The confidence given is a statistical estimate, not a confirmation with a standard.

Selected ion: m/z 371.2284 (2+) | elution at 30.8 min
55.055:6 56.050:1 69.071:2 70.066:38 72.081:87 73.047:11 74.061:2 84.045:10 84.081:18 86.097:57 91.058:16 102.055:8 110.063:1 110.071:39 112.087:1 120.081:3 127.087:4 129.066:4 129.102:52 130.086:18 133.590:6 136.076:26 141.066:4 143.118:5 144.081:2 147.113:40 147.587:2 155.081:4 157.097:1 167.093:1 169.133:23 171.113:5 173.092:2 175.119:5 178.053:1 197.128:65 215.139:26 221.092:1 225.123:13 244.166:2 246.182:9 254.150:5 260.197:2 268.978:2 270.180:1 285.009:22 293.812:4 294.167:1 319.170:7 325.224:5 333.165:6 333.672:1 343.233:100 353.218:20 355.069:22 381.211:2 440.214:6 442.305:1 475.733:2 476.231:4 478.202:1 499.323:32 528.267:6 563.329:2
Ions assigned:
147.113	y1 +K
246.182	y2 +V
343.233	y3 +P
442.305	y4 +V
499.323	y5 +G
129.102	y1-H2O
130.086	y1-NH3
325.224	y3-H2O
225.123	b2-H2O
381.211	b4-H2O
102.055	a1
215.139	a2
143.118	LG-CO internal
157.097	GV internal
169.133	VP-CO internal
171.113	LG internal
197.128	VP internal
254.150	GVP internal
270.180	LGV internal
353.218	GVPV internal
70.066	immonium P
72.081	immonium V
84.045	immonium E-H2O
84.081	immonium K-NH3
86.097	immonium L/I
Peptide candidates:
#1 ELGVPVK, very high
Molecular formula: C34H60N8O10; Calculated monoisotopic mass: 740.4432 Da; Precursor mass error: -1.3 ppm; Explained intensity: 73%

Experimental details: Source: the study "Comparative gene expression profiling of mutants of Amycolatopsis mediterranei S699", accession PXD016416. The sample comes from Amycolatopsis mediterranei S699. The sample: material: cells. Enzymatic digestion was performed using trypsin. Measurements were performed with Q Exactive as the instrument.